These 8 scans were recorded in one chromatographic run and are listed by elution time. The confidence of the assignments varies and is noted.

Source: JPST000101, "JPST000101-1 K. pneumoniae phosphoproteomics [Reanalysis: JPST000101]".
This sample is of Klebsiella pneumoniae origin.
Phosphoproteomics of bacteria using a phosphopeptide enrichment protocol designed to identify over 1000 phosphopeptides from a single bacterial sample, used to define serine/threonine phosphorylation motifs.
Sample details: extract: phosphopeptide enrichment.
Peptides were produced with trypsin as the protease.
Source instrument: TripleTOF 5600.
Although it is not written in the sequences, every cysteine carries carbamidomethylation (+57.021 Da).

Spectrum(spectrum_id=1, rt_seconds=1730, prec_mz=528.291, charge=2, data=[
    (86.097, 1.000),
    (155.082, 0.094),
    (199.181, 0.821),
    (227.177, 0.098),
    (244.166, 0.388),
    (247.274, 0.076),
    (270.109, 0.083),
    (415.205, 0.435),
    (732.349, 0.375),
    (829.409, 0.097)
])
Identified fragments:
244.166 → y2+ +PK
732.349 → y7+
829.409 → y8+ +P
415.205 → y8++
227.177 → b2+ +II
199.181 → a2+
155.082 → PG internal
270.109 → PGD internal
86.097 → immonium L/I
Putative peptide: IIPGDSTQPK
Confidence in the match: very likely

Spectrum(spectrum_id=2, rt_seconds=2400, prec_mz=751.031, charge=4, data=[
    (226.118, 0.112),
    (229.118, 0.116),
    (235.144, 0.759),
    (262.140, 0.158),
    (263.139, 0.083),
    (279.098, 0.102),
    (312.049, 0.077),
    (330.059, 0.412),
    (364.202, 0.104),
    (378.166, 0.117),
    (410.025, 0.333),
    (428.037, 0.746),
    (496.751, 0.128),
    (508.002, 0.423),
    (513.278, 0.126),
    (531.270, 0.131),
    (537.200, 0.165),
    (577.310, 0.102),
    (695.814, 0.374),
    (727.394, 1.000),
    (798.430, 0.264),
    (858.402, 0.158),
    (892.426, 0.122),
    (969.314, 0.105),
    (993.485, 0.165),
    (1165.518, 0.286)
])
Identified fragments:
262.140 → y2+ +DK
537.200 → y4+ +CD
969.314 → y8+
263.139 → b2+ +VY
378.166 → b3+ +D
235.144 → a2+
Putative peptide: VYDLEDEDNHQEFTCHSDDDCDDK
Confidence in the match: toss-up

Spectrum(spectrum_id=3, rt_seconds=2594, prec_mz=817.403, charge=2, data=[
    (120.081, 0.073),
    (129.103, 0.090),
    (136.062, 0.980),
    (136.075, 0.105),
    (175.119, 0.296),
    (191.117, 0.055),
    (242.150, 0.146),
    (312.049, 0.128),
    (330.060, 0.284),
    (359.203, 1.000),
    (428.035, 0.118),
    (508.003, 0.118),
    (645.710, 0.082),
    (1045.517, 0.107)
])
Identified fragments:
175.119 → y1+ +R
359.203 → y3+ +PS
1045.517 → y9+
242.150 → b2+ +LQ
120.081 → immonium F
Putative peptide: LQTM(+15.99)VSHFSIDPSR
Confidence in the match: very likely

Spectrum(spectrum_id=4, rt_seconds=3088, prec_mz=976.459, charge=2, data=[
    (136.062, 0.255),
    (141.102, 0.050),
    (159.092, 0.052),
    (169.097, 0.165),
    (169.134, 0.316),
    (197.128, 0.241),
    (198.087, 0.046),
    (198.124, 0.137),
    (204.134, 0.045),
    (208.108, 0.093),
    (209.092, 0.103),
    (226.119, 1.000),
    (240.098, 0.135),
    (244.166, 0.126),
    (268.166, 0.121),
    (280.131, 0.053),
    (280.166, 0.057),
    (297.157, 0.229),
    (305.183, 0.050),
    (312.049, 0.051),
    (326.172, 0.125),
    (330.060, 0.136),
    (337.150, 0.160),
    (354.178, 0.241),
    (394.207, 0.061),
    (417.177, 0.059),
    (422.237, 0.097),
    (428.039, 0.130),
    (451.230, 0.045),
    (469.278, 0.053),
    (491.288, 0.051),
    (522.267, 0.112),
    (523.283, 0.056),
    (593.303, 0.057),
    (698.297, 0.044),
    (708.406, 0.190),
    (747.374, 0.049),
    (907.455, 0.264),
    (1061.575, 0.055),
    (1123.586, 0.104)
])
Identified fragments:
204.134 → y2+ +GK
305.183 → y3+ +T
491.288 → y5+ +SV
907.455 → y9+
198.087 → b2-H2O+
698.297 → b6-NH3+
Putative peptide: QSLEQEAMQPGFDSVTGK
Confidence in the match: toss-up

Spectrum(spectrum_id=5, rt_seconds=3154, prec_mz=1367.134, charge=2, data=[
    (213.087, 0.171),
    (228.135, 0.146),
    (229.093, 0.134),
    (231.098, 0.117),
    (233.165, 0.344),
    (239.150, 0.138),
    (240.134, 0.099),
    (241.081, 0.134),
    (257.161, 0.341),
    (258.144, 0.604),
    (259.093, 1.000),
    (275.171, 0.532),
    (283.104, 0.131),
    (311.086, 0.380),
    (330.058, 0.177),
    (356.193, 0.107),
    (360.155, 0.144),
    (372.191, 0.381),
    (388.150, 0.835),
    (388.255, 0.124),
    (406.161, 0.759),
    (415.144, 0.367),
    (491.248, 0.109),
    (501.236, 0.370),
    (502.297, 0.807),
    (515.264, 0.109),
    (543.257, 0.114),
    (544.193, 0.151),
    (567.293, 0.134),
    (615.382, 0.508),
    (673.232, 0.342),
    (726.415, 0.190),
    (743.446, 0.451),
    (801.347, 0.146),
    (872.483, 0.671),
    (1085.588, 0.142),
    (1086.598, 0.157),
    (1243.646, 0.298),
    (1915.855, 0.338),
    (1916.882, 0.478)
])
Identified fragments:
275.171 → y2+ +QK
388.255 → y3+ +I
502.297 → y4+ +N
615.382 → y5+ +L
743.446 → y6+ +Q
872.483 → y7+ +E
1085.588 → y9+ +NV
259.093 → b2+ +EE
406.161 → b3+ +F
257.161 → y2-H2O+
258.144 → y2-NH3+
726.415 → y6-NH3+
241.081 → b2-H2O+
388.150 → b3-H2O+
501.236 → b4-H2O+
801.347 → b7-NH3+
231.098 → a2+
213.087 → PD internal
228.135 → LN internal
229.093 → NN internal
356.193 → QLN internal
415.144 → PDSD internal
673.232 → PDSDEE internal
1086.598 → y9+ isotope
Putative peptide: EEFLANNPDSDEESANVEQLNIQK
Confidence in the match: very likely

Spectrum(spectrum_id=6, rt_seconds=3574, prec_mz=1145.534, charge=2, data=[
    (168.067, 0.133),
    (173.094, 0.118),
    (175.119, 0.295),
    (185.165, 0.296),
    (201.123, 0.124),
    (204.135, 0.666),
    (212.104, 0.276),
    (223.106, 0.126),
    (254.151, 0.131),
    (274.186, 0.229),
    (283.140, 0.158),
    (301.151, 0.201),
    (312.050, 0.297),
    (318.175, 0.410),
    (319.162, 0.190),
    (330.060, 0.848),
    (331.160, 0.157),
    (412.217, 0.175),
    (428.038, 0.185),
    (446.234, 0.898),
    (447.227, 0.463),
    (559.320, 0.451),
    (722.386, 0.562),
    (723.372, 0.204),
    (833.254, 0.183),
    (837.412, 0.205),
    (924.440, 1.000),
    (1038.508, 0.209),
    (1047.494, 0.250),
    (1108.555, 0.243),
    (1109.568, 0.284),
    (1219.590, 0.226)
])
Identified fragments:
204.135 → y2+ +GK
318.175 → y3+ +N
446.234 → y5+ +GA
559.320 → y6+ +L
722.386 → y7+ +Y
837.412 → y8+ +D
924.440 → y9+ +S
1108.555 → y11+ +AI
301.151 → y3-NH3+
1219.590 → y12-NH3+
185.165 → a2+
173.094 → TA internal
201.123 → IS internal
331.160 → GTAT internal
1109.568 → y11+ isotope
Putative peptide: VIGTATSES(+79.97)GAQAISDYLGANGK
Confidence in the match: toss-up
Other candidates: VIGTATS(+79.97)ESGAQAISDYLGANGK - long shot; VIGTAT(+79.97)SESGAQAISDYLGANGK - long shot; VIGT(+79.97)ATSESGAQAISDYLGANGK - long shot

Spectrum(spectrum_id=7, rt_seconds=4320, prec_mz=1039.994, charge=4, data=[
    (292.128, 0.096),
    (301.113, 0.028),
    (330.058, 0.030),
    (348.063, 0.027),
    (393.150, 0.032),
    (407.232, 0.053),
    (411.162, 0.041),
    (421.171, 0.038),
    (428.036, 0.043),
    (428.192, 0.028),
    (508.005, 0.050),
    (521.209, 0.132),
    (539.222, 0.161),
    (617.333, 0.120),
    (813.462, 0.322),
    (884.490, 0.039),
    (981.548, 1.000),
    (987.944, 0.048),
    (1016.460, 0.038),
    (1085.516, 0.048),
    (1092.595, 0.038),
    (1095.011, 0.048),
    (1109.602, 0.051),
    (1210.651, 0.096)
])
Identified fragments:
617.333 → y7+
813.462 → y9+ +PV
407.232 → y9++
884.490 → y10+ +A
981.548 → y11+ +P
1109.602 → y12+ +Q
1210.651 → y13+ +T
411.162 → b4+
539.222 → b5+ +Q
393.150 → b4-H2O+
521.209 → b5-H2O+
987.944 → b18-NH3++
1095.011 → b20-NH3++
Putative peptide: EGSHQPDDVQQEAVSRLDTIY(+79.97)QELQTQPAPVASGGGLR
Confidence in the match: long shot
Other candidates: EGSHQPDDVQQEAVS(+79.97)RLDTIYQELQTQPAPVASGGGLR - long shot; EGSHQPDDVQQEAVSRLDT(+79.97)IYQELQTQPAPVASGGGLR - long shot

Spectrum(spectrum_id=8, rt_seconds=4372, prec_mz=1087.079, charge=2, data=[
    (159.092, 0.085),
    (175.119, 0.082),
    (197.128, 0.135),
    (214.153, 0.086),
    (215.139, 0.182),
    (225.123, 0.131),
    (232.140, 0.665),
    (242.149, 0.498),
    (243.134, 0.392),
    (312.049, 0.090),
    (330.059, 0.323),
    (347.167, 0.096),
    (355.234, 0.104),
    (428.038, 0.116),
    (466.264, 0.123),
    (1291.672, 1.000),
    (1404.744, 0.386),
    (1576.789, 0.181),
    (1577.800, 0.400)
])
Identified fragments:
175.119 → y1+ +R
232.140 → y2+ +G
347.167 → y3+ +D
1291.672 → y12+
1404.744 → y13+ +L
1576.789 → y15+ +GD
243.134 → b2+ +EL
225.123 → b2-H2O+
466.264 → b4-H2O+
215.139 → a2+
214.153 → LQ-CO internal
242.149 → LQ internal
355.234 → LLQ internal
Putative peptide: ELLQLGDLPTSGQITLFDGR
Confidence in the match: very likely